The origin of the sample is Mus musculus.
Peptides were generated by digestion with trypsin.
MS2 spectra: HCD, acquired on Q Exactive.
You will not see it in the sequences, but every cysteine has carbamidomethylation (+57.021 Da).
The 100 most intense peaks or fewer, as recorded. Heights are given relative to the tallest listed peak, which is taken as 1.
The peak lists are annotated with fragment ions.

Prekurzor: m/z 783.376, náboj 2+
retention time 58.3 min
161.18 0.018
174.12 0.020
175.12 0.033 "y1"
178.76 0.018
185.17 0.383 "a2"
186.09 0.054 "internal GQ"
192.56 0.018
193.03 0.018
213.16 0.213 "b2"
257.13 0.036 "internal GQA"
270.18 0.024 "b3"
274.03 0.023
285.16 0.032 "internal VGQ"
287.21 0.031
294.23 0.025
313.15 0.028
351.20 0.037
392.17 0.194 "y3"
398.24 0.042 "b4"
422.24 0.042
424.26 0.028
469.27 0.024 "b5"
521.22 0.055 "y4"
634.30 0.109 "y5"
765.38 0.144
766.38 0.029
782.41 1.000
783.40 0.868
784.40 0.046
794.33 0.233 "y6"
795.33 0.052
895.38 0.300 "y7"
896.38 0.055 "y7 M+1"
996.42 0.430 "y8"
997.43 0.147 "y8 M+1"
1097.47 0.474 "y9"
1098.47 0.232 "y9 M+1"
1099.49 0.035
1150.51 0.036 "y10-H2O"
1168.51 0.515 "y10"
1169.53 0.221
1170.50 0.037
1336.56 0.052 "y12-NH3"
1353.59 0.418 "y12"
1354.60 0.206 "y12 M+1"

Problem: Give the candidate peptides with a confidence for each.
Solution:
1. LVGQATTTCLEGCR: 0.99

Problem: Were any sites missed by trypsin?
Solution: No, none.

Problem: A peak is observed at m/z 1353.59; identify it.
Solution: m/z: 1353.59 | Ion: y12 | Description: the last 12 residues (GQATTTCLEGCR), charge 1+

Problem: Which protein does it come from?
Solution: Interferon regulatory factor 8 (Irf8, P23611), residues 215 to 228.